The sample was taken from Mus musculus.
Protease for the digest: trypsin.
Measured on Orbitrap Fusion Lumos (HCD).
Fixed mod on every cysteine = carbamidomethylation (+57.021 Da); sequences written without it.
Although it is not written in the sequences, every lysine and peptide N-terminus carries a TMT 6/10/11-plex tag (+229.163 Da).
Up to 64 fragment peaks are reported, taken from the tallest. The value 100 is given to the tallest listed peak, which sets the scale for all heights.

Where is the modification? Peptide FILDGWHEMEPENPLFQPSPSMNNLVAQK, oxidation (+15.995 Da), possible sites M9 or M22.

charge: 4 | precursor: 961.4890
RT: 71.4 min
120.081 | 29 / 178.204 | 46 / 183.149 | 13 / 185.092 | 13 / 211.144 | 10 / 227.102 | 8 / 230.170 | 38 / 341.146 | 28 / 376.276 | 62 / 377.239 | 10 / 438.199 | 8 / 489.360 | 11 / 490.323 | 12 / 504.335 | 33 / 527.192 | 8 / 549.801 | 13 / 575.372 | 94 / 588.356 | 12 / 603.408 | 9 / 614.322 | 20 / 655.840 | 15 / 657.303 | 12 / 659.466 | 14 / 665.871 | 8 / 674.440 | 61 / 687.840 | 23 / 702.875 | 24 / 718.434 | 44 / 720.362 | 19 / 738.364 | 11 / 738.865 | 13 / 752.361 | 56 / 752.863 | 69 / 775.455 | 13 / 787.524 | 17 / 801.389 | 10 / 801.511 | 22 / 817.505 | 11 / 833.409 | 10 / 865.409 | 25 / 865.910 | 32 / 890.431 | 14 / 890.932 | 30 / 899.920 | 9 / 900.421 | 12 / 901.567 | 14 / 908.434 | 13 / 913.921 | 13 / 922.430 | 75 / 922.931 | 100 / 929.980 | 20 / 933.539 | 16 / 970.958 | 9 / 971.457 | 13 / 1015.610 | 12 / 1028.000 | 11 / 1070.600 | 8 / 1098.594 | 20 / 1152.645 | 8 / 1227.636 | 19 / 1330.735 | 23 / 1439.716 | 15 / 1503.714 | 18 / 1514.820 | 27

A modification at M9 accounts for b10 2+ at 752.361, b13 2+ at 922.430 and y12 at 1514.820, whereas one at M22 does not. The modification resides on M9; written in full, FILDGWHEM(ox)EPENPLFQPSPSMNNLVAQK.

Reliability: 0.99
Peak identities: 120.081 [imm F]; 183.149 [int(PL-CO)]; 185.092 [int(PS)]; 211.144 [int(PL)]; 227.102 [int(EP)]; 230.170 [intact tag]; 341.146 [int(PEN)]; 376.276 [y1]; 377.239 [b1]; 438.199 [int(PENP)]; 490.323 [b2]; 504.335 [y2]; 549.801 [b7 2+]; 575.372 [y3]; 603.408 [b3]; 614.322 [b8 2+]; 657.303 [int(PSMNNL)]; 665.871 [y10 2+]; 674.440 [y4]; 687.840 [b9 2+]; 718.434 [b4]; 752.361 [b10 2+]; 752.863 [b10 2+ M+1]; 775.455 [b5]; 787.524 [y5]; 865.409 [b12 2+]; 865.910 [b12 2+ M+1]; 901.567 [y6]; 913.921 [b13-NH3 2+]; 922.430 [b13 2+]; 922.931 [b13 2+ M+1]; 970.958 [b14 2+]; 971.457 [b14 2+ M+1]; 1015.610 [y7]; 1070.600 [a7]; 1098.594 [b7]; 1227.636 [b8]; 1330.735 [y10]; 1439.716 [b10-CH4SO]; 1503.714 [b10]; 1514.820 [y12]